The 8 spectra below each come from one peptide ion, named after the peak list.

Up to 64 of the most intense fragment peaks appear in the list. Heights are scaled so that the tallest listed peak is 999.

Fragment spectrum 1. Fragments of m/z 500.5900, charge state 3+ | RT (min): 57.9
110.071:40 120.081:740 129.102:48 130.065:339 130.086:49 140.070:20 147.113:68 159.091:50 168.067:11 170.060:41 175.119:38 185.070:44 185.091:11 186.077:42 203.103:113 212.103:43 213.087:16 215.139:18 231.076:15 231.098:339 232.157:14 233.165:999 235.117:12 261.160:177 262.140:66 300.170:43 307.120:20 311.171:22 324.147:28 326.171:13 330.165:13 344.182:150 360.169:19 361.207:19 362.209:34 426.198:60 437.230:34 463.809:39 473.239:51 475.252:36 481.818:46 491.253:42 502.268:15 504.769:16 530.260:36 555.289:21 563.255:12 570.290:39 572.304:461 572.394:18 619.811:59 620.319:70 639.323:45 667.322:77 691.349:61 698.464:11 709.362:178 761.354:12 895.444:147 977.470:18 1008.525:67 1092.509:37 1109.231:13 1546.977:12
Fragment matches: 147.113 y1+; 262.140 y2+; 361.207 y3+; 475.252 y4+; 572.304 y5+; 709.362 y6+; 895.444 y7+; 1008.525 y8+; 504.769 y8++; 619.811 y10++; 261.160 b2+; 362.209 b3+; 491.253 b4+; 129.102 y1-H2O+; 130.086 y1-NH3+; 344.182 y3-NH3+; 691.349 y6-H2O+; 473.239 b4-H2O+; 233.165 a2+; 203.103 int(TE-CO); 212.103 int(PN); 213.087 int(TE-H2O); 215.139 int(IT); 231.098 int(TE); 235.117 int(HP); 300.170 int(IW); 311.171 int(PNV); 324.147 int(WH); 426.198 int(PNVD); 437.230 int(IWH); 530.260 int(TEIW); 110.071 Imm-H; 120.081 Imm-F; 159.091 Imm-W; 620.319 y10++ M+1
Matches:
1. FITEIWHPNVDK with an M+1 precursor | highly likely
Mods: none | Formula: C71H103N17O19 | Bonds covered: 10 of 11

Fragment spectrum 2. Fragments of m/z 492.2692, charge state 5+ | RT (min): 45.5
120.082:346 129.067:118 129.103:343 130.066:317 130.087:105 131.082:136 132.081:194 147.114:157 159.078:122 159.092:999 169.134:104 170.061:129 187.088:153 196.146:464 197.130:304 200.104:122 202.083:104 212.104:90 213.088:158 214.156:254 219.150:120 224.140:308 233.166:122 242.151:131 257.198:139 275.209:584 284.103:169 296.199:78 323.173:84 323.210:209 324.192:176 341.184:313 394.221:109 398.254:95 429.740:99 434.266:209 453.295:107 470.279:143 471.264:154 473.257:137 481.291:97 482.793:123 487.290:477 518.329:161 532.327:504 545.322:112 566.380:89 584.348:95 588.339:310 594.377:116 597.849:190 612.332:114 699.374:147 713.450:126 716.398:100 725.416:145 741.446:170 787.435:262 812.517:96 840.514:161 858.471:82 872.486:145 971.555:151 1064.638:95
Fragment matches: 147.114 y1+; 275.209 y2+; 487.290 y4+; 588.339 y5+; 716.398 y6+; 787.435 y7+; 394.221 y7++; 858.471 y8+; 429.740 y8++; 473.257 y9++; 242.151 b2+; 129.103 y1-H2O+; 130.087 y1-NH3+; 257.198 y2-H2O+; 699.374 y6-NH3+; 224.140 b2-H2O+; 323.210 b3-H2O+; 324.192 b3-NH3+; 470.279 b4-H2O+; 471.264 b4-NH3+; 584.348 b5-NH3+; 434.266 b7-H2O++; 482.793 b8-H2O++; 1064.638 b9-NH3+; 532.327 b9-H2O++; 597.849 b10-H2O++; 214.156 a2+; 131.082 int(SA-CO); 159.078 int(SA); 169.134 int(PV-CO); 197.130 int(PV); 200.104 int(AQ); 202.083 int(NS); 213.088 int(PD); 341.184 int(PDK); 398.254 int(LQR); 481.291 int(QRPV); 545.322 int(FLQR); 120.082 Imm-F; 159.092 Imm-W
Matches:
1. QIVFLQRPVMWNSAAQTPDKK | highly likely
Mods: none | Formula: C111H177N31O30S | Bonds covered: 9 of 20

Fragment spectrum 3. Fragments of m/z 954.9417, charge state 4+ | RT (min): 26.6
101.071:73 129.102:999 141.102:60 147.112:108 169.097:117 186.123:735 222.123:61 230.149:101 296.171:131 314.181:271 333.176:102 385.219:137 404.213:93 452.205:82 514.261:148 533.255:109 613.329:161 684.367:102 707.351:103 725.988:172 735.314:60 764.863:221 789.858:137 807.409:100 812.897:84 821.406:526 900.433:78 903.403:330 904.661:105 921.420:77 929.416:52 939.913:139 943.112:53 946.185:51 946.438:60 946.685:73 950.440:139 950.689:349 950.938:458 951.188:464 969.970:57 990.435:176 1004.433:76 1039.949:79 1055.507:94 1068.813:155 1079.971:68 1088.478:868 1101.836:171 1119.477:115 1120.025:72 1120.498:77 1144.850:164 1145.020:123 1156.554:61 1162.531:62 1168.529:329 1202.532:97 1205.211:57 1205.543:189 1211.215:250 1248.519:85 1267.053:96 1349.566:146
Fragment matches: 147.112 y1+; 333.176 y3+; 404.213 y4+; 533.255 y5+; 735.314 y7+; 903.403 y9+; 452.205 y9++; 990.435 y10+; 1119.477 y11+; 1248.519 y12+; 1349.566 y13+; 789.858 y15++; 939.913 y18++; 1004.433 y19++; 1039.949 y20++; 1088.478 y21++; 725.988 y21+++; 1145.020 y22++; 1202.532 y23++; 1267.053 y24++; 921.420 y26+++; 1068.813 y30+++; 1101.836 y31+++; 1144.850 y32+++; 1168.529 y33+++; 1211.215 y34+++; 186.123 b2+; 314.181 b3+; 385.219 b4+; 514.261 b5+; 613.329 b6+; 684.367 b7+; 1055.507 b10+; 1156.554 b11+; 707.351 b13++; 764.863 b14++; 821.406 b15++; 969.970 b18++; 1120.025 b21++; 943.112 b26+++; 129.102 y1-H2O+; 1079.971 y21-NH3++; 169.097 b2-NH3+; 296.171 b3-H2O+; 812.897 b15-NH3++; 950.440 p-H2O++++; 950.689 p-NH3++++; 230.149 int(TK); 101.071 Imm-Q; 950.938 p-NH3++++ M+1; 951.188 p-NH3++++ M+2
Matches:
1. GKQAEVANQETKEDLPAENGETKTEESPASDEAGEK | almost certain
Mods: none | Formula: C155H250N44O68 | Bonds covered: 26 of 35

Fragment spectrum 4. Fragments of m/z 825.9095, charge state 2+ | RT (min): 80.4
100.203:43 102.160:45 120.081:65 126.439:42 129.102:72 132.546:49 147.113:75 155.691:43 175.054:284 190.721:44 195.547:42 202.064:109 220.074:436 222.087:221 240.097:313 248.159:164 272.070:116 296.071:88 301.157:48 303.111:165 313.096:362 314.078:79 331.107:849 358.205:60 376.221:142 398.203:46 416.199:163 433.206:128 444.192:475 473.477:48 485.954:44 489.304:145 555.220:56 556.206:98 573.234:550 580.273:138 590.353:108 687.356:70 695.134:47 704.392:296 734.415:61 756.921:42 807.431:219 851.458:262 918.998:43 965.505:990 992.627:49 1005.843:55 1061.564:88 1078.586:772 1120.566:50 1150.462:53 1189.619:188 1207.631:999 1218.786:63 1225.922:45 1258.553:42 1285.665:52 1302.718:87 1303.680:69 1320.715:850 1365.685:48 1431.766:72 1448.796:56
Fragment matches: 147.113 y1+; 248.159 y2+; 376.221 y3+; 489.304 y4+; 590.353 y5+; 704.392 y6+; 851.458 y7+; 965.505 y8+; 1078.586 y9+; 1207.631 y10+; 1320.715 y11+; 331.107 b2+; 444.192 b3+; 573.234 b4+; 129.102 y1-H2O+; 358.205 y3-H2O+; 1061.564 y9-NH3+; 1189.619 y10-H2O+; 1302.718 y11-H2O+; 1303.680 y11-NH3+; 313.096 b2-H2O+; 314.078 b2-NH3+; 555.220 b4-H2O+; 556.206 b4-NH3+; 175.054 a1+; 303.111 a2+; 416.199 a3+; 120.081 Imm-F
Matches:
1. (+42.01)-C(+57.02)QLEINFNTLQTK | almost certain
Mods: acetylation on the N-terminus and carbamidomethylation on C1 | Formula: C71H115N19O24S | Bonds covered: 11 of 12

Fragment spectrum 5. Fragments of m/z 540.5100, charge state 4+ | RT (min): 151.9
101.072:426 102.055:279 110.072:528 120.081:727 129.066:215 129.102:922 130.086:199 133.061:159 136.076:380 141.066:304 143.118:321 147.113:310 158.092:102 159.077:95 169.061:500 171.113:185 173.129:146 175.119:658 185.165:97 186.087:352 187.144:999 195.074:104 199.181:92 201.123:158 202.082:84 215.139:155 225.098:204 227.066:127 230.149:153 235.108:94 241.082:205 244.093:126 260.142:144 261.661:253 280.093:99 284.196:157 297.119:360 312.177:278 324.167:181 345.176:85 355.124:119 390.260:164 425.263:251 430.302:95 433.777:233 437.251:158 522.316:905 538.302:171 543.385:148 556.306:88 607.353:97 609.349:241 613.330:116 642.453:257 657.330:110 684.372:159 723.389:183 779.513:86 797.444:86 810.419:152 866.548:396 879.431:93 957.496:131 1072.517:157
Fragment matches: 175.119 y1+; 312.177 y2+; 425.263 y3+; 522.316 y4+; 261.661 y4++; 609.349 y5+; 723.389 y6+; 810.419 y7+; 957.496 y8+; 1072.517 y9+; 158.092 y1-NH3+; 169.061 b2-H2O+; 297.119 b3-H2O+; 102.055 a1+; 159.077 a2+; 345.176 int(TKD); 101.072 Imm-Q; 110.072 Imm-H; 120.081 Imm-F
Matches:
1. EGQEDQGLTKDFSNSPLHR with an M+1 precursor | highly likely
Mods: none | Formula: C90H140N28O34 | Bonds covered: 9 of 18

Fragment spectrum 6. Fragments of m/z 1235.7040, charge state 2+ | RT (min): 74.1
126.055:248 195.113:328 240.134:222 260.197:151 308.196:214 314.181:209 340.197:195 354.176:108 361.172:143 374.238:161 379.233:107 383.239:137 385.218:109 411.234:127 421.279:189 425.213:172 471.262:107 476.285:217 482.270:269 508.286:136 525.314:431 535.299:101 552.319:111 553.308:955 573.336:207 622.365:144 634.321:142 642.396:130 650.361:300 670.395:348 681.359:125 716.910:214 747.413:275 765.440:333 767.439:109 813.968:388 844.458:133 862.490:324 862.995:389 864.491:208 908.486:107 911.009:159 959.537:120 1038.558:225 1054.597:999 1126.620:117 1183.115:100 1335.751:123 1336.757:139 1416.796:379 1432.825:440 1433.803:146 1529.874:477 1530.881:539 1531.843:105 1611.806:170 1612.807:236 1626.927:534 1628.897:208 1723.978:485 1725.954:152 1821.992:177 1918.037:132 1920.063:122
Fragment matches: 260.197 y2+; 374.238 y3+; 634.321 y5+; 1054.597 y9+; 1335.751 y12+; 1432.825 y13+; 716.910 y13++; 1529.874 y14+; 765.440 y14++; 1626.927 y15+; 813.968 y15++; 911.009 y17++; 959.537 y18++; 314.181 b4+; 411.234 b5+; 482.270 b6+; 553.308 b7+; 650.361 b8+; 747.413 b9+; 844.458 b10+; 1038.558 b12+; 1416.796 b16+; 1723.978 b19+; 862.490 b19++; 535.299 b7-H2O+; 383.239 a5+; 525.314 a7+; 622.365 a8+; 195.113 int(PP); 240.134 int(APA); 308.196 int(PPL); 379.233 int(PPLA); 421.279 int(PPLI); 476.285 int(PPPLA); 552.319 int(PPLIM); 573.336 int(PPPPLA); 681.359 int(PPLIME); 862.995 b19++ M+1; 1336.757 y12+ M+1; 1530.881 y14+ M+1
Matches:
1. KGGAPAAPPPPPPPLAPPLIMENLK | almost certain
Mods: none | Formula: C116H188N28O29S | Bonds covered: 15 of 24

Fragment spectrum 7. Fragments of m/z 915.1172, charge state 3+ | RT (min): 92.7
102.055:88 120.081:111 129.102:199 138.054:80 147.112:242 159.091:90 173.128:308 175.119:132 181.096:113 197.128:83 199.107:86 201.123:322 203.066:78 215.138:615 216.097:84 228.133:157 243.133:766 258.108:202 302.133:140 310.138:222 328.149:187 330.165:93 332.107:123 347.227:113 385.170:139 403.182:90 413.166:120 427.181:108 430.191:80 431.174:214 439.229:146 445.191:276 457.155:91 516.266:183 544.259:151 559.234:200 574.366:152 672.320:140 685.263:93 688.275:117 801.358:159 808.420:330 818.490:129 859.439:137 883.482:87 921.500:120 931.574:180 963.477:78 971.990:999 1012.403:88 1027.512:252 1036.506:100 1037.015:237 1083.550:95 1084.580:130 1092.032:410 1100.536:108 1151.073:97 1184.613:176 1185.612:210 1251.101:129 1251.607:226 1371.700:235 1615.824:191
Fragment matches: 147.112 y1+; 574.366 y5+; 818.490 y7+; 931.574 y8+; 1615.824 y14+; 808.420 y14++; 971.990 y17++; 1036.506 y18++; 1100.536 y19++; 1251.101 y22++; 243.133 b2+; 330.165 b3+; 445.191 b4+; 544.259 b5+; 672.320 b6+; 801.358 b7+; 129.102 y1-H2O+; 963.477 y17-NH3++; 1027.512 y18-H2O++; 1092.032 y19-NH3++; 427.181 b4-H2O+; 215.138 a2+; 516.266 a5+; 181.096 int(PT-H2O); 199.107 int(PT); 203.066 int(SD); 228.133 int(VQ); 258.108 int(QE); 302.133 int(SDV); 310.138 int(EPT-H2O); 328.149 int(EPT); 332.107 int(ESD); 430.191 int(SDVQ); 431.174 int(ESDV); 457.155 int(PEDD); 685.263 int(PEDDLD); 102.055 Imm-E; 1037.015 y18++ M+1; 1251.607 y22++ M+1
Matches:
1. IESDVQEPTEPEDDLDIMLGNKKK | highly likely
Mods: none | Formula: C116H191N29O45S | Bonds covered: 11 of 23

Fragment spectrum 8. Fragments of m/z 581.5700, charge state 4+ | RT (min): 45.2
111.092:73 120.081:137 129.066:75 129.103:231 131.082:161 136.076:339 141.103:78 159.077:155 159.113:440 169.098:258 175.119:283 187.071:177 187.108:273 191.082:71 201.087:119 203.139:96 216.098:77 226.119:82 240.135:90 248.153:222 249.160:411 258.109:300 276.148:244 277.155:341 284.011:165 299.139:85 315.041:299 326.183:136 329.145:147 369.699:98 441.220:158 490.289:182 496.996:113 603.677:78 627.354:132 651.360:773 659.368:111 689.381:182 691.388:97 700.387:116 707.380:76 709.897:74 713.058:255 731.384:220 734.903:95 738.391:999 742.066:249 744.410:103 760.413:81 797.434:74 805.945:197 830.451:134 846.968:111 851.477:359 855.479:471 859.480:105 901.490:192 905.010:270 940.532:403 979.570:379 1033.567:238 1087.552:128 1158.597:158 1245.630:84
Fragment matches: 175.119 y1+; 441.220 y3+; 651.360 y5+; 326.183 y5++; 738.391 y6+; 369.699 y6++; 851.477 y7+; 979.570 y8+; 490.289 y8++; 805.945 y13++; 855.479 y14++; 905.010 y15++; 603.677 y15+++; 940.532 y16++; 627.354 y16+++; 1033.567 y18++; 689.381 y18+++; 713.058 y19+++; 742.066 y20+++; 187.108 b2+; 797.434 y13-NH3++; 846.968 y14-NH3++; 169.098 b2-H2O+; 240.135 b3-H2O+; 159.113 a2+; 129.066 int(AG); 131.082 int(SA-CO); 159.077 int(SA); 187.071 int(GE); 201.087 int(EA); 216.098 int(SAG); 258.109 int(AGE); 329.145 int(AGEA); 120.081 Imm-F
Matches:
1. VSAGEAVVNRVFDKLSPLHER | almost certain
Mods: none | Formula: C102H167N31O31 | Bonds covered: 13 of 20

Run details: The origin of the sample is Homo sapiens. Digestion enzyme: trypsin. Note that fragmentation was by HCD.